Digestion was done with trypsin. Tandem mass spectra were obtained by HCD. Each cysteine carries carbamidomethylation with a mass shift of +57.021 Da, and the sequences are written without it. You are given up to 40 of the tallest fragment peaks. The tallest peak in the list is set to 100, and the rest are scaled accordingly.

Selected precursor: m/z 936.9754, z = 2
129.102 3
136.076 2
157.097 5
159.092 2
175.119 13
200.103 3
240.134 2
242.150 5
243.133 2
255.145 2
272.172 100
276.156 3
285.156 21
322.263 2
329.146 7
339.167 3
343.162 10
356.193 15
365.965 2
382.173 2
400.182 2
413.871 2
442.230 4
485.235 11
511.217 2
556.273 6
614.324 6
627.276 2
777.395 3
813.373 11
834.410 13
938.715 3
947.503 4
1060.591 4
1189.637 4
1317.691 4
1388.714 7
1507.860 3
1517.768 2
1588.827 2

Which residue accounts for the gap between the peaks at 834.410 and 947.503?
Observed 113.093, residue mass 113.084, matched to leucine or isoleucine (L/I).

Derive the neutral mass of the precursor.
Mass (neutral) 1871.936 Da, computed as (m/z − 1.00728) × 2.

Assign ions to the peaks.
y1 +R (175.119), y2 +P (272.172), y5 +QVD (614.324), y6 +Y (777.395), y7 +G (834.410), y8 +L (947.503), y9 +L (1060.591), y10 +E (1189.637), y11 +Q (1317.691), y12 +A (1388.714), y13 +E (1517.768), y14 +A (1588.827), b1 +[Carbamyl]-L (157.097), b2 +Q (285.156), b3 +A (356.193), b4 +E (485.235), b5 +A (556.273), b7 +QE (813.373), y2-NH3 (255.145), b3-NH3 (339.167), a1 (129.102), int QA (200.103), int EL (243.133), int QAE (329.146), int QVD (343.162), int QAEA (400.182), int AQEL (442.230), imm(Y) (136.076)

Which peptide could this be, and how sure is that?
[Carbamyl]-LQAEAQELLGYQVDPR
Estimated probability: 0.99

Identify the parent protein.
Large ribosomal subunit protein mL64 (GADD45GIP1, Q8TAE8), residues 156 to 171.

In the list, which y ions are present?
y1, y2, y5, y6, y7, y8, y9, y10, y11, y12, y13 and y14.